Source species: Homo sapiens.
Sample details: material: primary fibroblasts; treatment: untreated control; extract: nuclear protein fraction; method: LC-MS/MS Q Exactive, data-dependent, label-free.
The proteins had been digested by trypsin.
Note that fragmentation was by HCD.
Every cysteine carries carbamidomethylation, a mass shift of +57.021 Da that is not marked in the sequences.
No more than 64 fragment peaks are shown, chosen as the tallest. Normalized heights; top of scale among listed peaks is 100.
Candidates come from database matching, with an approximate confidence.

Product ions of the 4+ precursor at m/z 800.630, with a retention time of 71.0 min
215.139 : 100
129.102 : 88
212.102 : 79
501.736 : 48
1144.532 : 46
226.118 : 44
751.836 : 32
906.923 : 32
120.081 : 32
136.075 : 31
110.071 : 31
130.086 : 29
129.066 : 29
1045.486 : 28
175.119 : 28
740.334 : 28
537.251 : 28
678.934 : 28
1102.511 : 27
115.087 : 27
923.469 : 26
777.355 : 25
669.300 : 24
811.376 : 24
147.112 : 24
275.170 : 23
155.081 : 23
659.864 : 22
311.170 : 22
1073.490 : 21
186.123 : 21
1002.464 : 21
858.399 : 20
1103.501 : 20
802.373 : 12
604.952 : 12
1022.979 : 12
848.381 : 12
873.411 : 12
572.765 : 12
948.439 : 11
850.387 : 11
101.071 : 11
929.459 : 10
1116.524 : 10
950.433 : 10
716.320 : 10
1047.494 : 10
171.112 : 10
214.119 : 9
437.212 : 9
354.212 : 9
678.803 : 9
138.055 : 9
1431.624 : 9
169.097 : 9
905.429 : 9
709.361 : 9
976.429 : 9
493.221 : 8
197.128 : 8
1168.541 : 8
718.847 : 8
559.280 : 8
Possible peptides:
#1 EIPQAERYQ(deam)EAAPNVANNTGPHAASCFGAK: less likely, 30%
#2 EIPQ(deam)AERYQEAAPNVANNTGPHAASCFGAK: less likely, 30%
#3 EIPQAERYQEAAPNVANNTGPHAASCFGAK with an M+1 precursor: less likely, 25%
Source protein: Catenin delta-1 (CTNND1, O60716); Residues: 593-622; Species: Homo sapiens
Interpreted peaks, taking the likeliest candidate: 101.071 immonium Q, 110.071 immonium H, 120.081 immonium F, 129.102 y1-H2O, 130.086 y1-NH3, 136.075 immonium Y, 147.112 y1, 215.139 a2, 275.170 y3, 311.170 int. PNV, 604.952 y18³⁺, 669.300 y6, 716.320 y14²⁺, 740.334 y7, 751.836 y15²⁺, 811.376 y8, 858.399 y17²⁺, 873.411 b25³⁺, 906.923 y18²⁺, 948.439 y9, 1045.486 y10, 1102.511 y11, 1116.524 b9, 1431.624 y14